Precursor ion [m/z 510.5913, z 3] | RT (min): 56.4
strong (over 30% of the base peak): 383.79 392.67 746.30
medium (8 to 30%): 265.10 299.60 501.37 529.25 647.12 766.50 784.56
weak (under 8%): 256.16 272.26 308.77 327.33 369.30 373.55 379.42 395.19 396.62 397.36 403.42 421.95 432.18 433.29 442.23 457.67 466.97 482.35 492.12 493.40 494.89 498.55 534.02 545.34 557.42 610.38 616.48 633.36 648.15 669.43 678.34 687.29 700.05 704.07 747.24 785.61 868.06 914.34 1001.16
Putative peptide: IPC[Carbamidomethyl]YLVPASPC[Carbamidomethyl]PR
Match probability: 99%
Other candidates: none close
Modifications: carbamidomethylation on C3 and carbamidomethylation on C11; Elemental formula: C68H108N18O18S2; Monoisotopic mass: 1528.7530 Da; Precursor mass error: -0.6 ppm; Intensity explained: 83%; Backbone bonds with an ion: 5 of 12; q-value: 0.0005; Protein: Spider venom protein (NPIL_327891, A0A8X6UUP1); Residues: 35-47
Matched peaks:
529.25  y4
265.10  y4++
616.48  y5
308.77  y5++
687.29  y6
784.56  y7
392.67  y7++
647.12  b5
746.30  b6
373.55  b6++
914.34  b8
457.67  b8++
501.37  b9++
383.79  y7-H2O++
433.29  y8-H2O++
492.12  b9-H2O++
648.15  b5 isotope
747.24  b6 isotope
785.61  y7 isotope

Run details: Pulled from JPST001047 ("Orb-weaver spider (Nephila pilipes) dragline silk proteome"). The sample comes from Nephila pilipes. Dragline silk proteins analysed by LC-MS/MS on an LTQ Orbitrap. Conditions of this sample: material: dragline silk. Proteolytic enzyme: trypsin. Instrument used: LTQ Orbitrap. Expect fragment mass errors of up to 0.5 m/z.